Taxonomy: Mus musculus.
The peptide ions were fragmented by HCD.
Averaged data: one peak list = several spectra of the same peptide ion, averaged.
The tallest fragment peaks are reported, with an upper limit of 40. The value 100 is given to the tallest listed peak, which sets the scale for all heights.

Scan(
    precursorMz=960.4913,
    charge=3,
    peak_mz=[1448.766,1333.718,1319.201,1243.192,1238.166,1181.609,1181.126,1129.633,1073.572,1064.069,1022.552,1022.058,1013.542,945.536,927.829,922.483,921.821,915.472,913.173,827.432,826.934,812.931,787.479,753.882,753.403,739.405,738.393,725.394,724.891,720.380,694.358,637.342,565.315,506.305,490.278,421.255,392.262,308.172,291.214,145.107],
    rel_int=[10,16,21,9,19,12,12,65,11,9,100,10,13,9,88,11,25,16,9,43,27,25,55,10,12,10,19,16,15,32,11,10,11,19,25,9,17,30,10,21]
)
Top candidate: [+144.1021]-YLS[+79.9663]FTPPEK[+144.1021]DGFPSGTPALNTK[+144.1021]
Assignment confidence: 55%
Runners-up: [+144.1021]-YLSFT[+79.9663]PPEK[+144.1021]DGFPSGTPALNTK[+144.1021] [40%]
Positional isomers that this scan does not fully resolve.
From protein: Serine/threonine-protein kinase PAK 2 (Pak2, Q8CIN4)
Peak identities for the leading candidate: 145.107 (cleaved tag), 291.214 (y1), 308.172 (b1), 392.262 (y2), 421.255 (b2), 490.278 (b3-H3PO4), 506.305 (y3), 565.315 (y10 2+), 637.342 (b4-H3PO4), 738.393 (b5-H3PO4), 739.405 (b5-H3PO4 13C), 753.403 (b11-H3PO4 2+), 787.479 (y6), 826.934 (b12-H3PO4 2+), 827.432 (b12-H3PO4 2+ 13C), 927.829 (precursor-H3PO4 3+), 945.536 (y8), 1013.542 (y17-H2O 2+), 1022.552 (y17 2+), 1064.069 (y18-H2O 2+), 1129.633 (y10), 1181.126 (y20-H3PO4 2+), 1181.609 (y20-H3PO4 2+ 13C), 1333.718 (y12), 1448.766 (y13)